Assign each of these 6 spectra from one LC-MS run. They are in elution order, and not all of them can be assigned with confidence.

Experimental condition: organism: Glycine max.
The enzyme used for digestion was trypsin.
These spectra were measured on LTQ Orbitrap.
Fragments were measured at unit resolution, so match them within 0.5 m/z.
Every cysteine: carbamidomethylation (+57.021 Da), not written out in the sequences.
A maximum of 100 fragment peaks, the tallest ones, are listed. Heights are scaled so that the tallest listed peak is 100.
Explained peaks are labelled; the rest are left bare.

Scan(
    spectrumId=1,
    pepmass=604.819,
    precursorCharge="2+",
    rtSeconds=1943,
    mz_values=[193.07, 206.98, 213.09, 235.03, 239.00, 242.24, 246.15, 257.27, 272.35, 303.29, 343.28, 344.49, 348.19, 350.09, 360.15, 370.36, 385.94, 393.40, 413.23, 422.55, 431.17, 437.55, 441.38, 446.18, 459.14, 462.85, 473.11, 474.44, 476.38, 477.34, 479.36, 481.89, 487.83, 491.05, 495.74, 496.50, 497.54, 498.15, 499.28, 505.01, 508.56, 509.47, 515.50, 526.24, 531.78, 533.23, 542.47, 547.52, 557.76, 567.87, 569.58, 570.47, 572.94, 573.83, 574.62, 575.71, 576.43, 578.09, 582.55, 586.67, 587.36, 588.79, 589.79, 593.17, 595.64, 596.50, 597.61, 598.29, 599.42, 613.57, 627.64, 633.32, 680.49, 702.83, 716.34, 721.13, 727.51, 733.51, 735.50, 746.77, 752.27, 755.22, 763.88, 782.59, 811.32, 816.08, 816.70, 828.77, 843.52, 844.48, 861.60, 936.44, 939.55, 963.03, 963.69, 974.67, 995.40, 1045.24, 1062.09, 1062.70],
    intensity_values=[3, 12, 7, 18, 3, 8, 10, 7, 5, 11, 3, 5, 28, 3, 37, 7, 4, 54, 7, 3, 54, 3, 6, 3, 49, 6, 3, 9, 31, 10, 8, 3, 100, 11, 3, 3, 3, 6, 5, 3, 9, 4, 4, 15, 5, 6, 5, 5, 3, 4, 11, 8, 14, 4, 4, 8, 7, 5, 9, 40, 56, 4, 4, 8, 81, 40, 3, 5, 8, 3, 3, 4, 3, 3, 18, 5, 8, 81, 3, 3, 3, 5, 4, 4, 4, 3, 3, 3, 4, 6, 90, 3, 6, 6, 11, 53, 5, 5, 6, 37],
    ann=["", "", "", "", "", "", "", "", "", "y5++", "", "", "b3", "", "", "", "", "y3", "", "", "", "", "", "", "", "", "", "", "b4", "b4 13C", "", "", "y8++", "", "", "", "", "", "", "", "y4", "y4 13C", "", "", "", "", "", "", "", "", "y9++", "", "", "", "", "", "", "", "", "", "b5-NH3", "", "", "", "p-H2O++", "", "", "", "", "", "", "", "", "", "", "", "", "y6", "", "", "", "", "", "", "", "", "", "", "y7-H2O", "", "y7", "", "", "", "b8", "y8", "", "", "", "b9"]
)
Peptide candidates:
1. AYLQQPDFVK, near certain
Mods: none; Calculated mass: 1207.6237 Da; Bonds covered: 9 of 9; Neutral mass: 1207.623 Da

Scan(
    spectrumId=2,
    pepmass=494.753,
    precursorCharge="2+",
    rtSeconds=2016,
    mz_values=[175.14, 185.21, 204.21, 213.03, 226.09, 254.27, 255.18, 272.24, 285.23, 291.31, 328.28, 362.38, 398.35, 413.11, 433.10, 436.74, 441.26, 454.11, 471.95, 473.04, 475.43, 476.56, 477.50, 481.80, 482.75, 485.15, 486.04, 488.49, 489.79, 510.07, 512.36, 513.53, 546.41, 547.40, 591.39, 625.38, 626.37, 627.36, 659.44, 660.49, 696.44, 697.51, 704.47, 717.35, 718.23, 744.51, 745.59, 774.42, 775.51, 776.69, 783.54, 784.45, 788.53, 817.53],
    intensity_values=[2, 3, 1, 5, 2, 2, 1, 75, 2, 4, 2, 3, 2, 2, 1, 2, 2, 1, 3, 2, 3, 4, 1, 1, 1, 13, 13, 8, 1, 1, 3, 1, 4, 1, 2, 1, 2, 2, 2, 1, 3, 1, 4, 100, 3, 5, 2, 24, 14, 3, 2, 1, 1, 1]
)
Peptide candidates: none found
Neutral mass: 987.491 Da

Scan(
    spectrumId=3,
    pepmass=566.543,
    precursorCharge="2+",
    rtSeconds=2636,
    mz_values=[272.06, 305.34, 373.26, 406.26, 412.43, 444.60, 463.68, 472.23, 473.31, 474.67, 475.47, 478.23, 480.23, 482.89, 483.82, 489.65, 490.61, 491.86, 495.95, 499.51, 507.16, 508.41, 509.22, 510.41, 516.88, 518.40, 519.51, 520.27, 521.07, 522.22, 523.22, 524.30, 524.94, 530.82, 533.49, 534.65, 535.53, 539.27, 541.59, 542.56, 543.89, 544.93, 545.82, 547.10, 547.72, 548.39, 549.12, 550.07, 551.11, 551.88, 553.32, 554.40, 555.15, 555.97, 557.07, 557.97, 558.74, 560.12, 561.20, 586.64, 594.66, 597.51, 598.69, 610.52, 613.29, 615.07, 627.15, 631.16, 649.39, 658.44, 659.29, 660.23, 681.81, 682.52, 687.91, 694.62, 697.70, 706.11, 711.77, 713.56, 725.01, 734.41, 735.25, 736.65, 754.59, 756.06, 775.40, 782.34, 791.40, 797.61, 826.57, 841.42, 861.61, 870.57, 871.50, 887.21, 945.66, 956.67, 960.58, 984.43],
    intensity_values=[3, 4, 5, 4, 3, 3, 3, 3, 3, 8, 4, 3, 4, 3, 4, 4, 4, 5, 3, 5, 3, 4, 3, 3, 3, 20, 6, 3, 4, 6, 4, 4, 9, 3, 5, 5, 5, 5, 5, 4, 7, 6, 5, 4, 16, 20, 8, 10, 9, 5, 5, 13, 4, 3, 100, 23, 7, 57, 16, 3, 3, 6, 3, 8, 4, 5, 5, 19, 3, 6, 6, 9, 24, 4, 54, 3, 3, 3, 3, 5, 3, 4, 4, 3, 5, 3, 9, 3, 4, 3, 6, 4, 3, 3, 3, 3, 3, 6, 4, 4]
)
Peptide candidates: no peptide assigned
Neutral mass: 1131.071 Da

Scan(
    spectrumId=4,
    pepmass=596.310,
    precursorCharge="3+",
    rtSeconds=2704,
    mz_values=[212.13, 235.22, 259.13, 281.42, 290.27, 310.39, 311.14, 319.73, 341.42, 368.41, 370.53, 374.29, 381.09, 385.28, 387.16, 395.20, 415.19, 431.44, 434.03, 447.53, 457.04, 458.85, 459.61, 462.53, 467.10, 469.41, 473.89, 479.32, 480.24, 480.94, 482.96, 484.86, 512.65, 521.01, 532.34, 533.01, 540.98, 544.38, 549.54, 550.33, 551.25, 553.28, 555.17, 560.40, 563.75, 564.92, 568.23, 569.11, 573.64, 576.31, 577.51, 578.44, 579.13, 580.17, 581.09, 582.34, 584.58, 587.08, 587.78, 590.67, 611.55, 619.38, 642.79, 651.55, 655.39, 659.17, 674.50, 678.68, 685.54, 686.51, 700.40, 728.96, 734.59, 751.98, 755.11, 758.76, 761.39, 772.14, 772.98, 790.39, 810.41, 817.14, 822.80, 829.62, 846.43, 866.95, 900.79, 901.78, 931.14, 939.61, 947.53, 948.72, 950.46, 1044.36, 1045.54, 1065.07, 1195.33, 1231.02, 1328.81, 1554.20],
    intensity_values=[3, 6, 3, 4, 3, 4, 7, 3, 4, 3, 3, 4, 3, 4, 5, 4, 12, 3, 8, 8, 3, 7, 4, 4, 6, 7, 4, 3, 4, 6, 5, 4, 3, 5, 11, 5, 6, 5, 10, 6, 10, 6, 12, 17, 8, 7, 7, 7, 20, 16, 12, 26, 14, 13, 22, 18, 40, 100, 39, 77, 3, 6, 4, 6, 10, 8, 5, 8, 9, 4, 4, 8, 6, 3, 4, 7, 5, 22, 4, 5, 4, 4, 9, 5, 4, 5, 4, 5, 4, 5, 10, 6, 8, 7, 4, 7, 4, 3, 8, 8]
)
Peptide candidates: not identified
Neutral mass: 1785.908 Da

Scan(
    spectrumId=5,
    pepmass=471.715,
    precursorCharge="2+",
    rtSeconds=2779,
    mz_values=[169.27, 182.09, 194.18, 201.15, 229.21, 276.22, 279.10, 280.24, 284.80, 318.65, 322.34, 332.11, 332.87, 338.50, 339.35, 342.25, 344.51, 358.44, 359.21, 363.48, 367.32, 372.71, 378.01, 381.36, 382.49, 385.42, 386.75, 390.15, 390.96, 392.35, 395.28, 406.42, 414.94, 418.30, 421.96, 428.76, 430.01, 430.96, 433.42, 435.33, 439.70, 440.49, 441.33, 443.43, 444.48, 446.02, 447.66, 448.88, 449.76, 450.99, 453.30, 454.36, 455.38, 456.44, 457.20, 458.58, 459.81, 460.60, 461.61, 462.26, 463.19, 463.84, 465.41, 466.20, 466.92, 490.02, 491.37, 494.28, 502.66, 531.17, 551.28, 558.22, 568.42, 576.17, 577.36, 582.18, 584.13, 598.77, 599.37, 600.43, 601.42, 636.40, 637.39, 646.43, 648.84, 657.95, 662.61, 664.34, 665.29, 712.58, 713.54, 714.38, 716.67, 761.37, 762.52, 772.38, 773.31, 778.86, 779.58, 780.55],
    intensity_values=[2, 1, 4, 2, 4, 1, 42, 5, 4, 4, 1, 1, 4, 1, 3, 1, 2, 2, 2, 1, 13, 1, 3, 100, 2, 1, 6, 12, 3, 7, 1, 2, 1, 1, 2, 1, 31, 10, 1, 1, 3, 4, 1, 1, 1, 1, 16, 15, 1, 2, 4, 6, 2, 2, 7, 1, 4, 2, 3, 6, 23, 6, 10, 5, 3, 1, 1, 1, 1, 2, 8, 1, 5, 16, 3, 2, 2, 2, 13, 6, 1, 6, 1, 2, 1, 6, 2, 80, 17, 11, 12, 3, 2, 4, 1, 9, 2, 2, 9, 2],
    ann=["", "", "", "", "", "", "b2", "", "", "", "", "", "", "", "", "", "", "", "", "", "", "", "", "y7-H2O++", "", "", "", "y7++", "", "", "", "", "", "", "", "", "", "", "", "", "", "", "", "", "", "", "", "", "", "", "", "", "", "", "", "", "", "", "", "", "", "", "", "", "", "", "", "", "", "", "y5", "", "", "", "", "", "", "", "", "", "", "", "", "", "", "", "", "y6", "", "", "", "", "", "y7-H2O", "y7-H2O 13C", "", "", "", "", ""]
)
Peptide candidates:
1. YDLGTDMK, long shot
Neutral mass: 941.415 Da

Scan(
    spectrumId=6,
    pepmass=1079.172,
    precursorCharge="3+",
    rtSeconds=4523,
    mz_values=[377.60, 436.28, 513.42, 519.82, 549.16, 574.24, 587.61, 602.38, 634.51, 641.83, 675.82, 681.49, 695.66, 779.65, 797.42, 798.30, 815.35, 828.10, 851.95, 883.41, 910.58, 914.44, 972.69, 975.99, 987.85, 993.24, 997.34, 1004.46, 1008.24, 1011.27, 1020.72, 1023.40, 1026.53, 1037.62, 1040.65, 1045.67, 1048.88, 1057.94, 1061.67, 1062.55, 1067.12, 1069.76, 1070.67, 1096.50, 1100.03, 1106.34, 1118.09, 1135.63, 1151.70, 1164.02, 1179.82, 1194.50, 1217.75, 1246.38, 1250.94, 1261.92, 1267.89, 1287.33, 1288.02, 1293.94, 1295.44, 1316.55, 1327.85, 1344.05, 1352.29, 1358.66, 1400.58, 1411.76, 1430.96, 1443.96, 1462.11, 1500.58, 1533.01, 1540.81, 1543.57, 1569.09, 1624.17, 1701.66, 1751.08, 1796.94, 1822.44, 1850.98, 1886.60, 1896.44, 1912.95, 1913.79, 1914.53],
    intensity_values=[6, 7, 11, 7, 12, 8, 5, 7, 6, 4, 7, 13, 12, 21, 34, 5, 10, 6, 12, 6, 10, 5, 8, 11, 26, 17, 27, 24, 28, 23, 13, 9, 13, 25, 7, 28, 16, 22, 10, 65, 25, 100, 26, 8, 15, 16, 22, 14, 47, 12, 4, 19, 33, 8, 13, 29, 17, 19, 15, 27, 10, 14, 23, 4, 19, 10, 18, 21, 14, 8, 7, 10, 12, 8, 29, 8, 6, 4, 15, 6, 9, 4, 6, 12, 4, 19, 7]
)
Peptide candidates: no confident match
Neutral mass: 3234.494 Da